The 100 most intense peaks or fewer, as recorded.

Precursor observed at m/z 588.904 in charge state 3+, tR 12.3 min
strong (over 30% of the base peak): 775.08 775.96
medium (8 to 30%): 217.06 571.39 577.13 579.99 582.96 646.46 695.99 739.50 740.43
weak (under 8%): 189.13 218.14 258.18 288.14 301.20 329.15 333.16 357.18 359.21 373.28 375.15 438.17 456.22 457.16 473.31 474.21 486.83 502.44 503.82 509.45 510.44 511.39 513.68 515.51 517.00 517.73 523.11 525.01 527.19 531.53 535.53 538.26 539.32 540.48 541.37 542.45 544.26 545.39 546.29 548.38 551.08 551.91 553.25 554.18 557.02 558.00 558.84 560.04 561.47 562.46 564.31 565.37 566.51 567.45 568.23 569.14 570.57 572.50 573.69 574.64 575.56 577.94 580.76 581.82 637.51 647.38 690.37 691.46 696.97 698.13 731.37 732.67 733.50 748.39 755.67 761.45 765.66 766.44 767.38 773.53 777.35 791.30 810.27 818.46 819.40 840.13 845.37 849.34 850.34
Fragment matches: 189.13 a2; 217.06 b2; 288.14 b3; 456.22 b5-H2O; 457.16 b5-H2O 13C; 474.21 b5; 538.26 y9^2; 582.96 precursor-H2O^3; 646.46 y11^2; 695.99 y12^2; 739.50 y13^2; 775.08 y14^2
Sequences that fit:
- SEASVESNEDSDHAC(cam)K [confident]
Calculated mass: 1763.6904 Da | Intensity explained: 46% | Specificity: one end was not made by the enzyme | Stretches of unproven order: S1-E2, E6-S7, N8-K16

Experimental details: Recorded for this sample: run type: standard; material: synthetic tryptic peptide pool. Mass spectrometer Orbitrap Fusion ETD, fragmentation CID. Expect fragment mass errors of up to 0.5 m/z. The sample consists of synthetic peptides.